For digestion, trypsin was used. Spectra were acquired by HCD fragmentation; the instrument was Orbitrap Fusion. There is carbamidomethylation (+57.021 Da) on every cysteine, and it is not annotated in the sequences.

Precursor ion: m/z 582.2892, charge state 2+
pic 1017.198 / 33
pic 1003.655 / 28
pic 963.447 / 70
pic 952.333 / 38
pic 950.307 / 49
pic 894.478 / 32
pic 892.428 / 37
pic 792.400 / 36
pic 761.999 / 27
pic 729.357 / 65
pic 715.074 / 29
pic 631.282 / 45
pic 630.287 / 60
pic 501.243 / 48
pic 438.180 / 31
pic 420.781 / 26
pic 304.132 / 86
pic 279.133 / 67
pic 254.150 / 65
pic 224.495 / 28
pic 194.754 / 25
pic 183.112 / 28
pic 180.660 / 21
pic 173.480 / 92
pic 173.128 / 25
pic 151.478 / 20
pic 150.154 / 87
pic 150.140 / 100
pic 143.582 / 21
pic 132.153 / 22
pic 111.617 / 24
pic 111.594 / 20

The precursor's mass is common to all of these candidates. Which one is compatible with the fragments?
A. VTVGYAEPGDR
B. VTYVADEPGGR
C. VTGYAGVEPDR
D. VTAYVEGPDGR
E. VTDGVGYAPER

Option D.

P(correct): 99%
Fragment ions: 501.243 is y5, 630.287 is y6, 729.357 is y7, 892.428 is y8, 963.447 is y9, 183.112 is b2-H2O, 254.150 is b3-H2O, 173.128 is a2